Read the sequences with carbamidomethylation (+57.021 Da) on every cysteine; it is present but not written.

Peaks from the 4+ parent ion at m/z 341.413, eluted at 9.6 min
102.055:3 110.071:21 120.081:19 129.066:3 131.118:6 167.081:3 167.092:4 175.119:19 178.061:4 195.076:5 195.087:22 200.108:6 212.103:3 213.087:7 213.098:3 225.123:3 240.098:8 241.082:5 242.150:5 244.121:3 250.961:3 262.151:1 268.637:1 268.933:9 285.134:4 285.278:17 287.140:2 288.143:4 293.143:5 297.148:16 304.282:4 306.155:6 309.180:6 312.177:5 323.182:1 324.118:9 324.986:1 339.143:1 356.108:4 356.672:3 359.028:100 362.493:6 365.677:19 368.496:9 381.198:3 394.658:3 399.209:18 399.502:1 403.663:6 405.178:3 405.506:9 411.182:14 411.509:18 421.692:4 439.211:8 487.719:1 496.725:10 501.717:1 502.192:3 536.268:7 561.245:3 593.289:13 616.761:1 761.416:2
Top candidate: LQEDFHGHSHR, probability 0.99
Mods: none
Formula: C58H83N21O18
Calculated monoisotopic mass: 1361.6225 Da
Share of listed intensity explained: 38%
Cleavages seen: 9 of 10
Protein match: Zinc transporter SLC39A7 (SLC39A7, Q92504)
Residues: 38-48
Taxon: Homo sapiens
Measured neutral mass: 1361.623 Da
Peak identities:
110.071,Imm-H
175.119,y1
120.081,Imm-F
365.677,y6++
399.209,y3
297.148,y5++
593.289,y5
496.725,y8++
439.211,y7++
536.268,y4
200.108,y3++
312.177,y2
293.143,y7+++
242.150,b2
288.143,y5-H2O++
102.055,Imm-E
244.121,y6+++
381.198,y3-H2O
356.672,y6-H2O++
561.245,y9++
225.123,b2-NH3
405.178,b7-H2O++
268.637,y4++
487.719,y8-H2O++
616.761,y10-NH3++

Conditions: Organism of origin: Homo sapiens. Experimental condition: strain: U2OS; material: cells; extract: SUMO-modified peptides enriched; method: Q Exactive HF, unfractionated; fraction: unfractionated. Dissociation method: HCD.